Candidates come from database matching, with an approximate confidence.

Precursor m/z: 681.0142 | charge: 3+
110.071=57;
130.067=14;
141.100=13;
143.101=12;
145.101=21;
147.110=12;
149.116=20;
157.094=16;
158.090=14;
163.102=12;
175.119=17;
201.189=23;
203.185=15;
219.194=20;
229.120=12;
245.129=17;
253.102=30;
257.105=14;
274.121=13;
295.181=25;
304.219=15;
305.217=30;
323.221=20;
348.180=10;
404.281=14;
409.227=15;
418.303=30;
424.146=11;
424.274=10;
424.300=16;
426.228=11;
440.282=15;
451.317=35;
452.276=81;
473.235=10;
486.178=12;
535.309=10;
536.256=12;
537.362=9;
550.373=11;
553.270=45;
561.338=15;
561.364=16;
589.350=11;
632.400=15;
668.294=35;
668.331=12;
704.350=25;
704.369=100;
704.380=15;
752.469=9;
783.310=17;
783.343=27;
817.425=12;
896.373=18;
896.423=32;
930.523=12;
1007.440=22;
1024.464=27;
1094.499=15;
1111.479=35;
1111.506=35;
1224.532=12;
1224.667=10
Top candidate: (+304.21)-FHDLLSQLDDQYSR [confident]
Formula: C83[13C]7H137N24[15N]O29 | Matched intensity: 41% | Backbone bonds with an ion: 10 of 13 | Protein: Signal transducer and activator of transcription (STAT1, A0ABI7ZKF4) | Protein positions: 192-205 | Order taken from the database: L8-D9, Q11-S13
Annotation: b3+ (704.369), b1+ (452.276), imm H (110.071), y4+ (553.270), y5+ (668.294), y9+ (1111.506), y7+ (896.423), y8+ (1024.464), y8-NH3+ (1007.440), y1+ (175.119), y2-NH3+ (245.129), b4++ (409.227), a2+ (561.338), y1-NH3+ (158.090), y4-NH3+ (536.256), b5+ (930.523), b2+ (589.350)

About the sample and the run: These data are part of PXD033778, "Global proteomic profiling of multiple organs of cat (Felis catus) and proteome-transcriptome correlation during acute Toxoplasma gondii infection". The analysed material came from Felis catus. Cats were orally infected with Toxoplasma gondii PRU cysts or given PBS, and six organs were harvested on day 7 post-infection. iTRAQ 8-plex proteomics compared infected and control cats in each organ. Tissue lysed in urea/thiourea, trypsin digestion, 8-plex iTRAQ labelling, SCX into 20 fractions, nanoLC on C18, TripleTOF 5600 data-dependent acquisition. Digestion was done with trypsin. Acquisition instrument: TripleTOF 5600.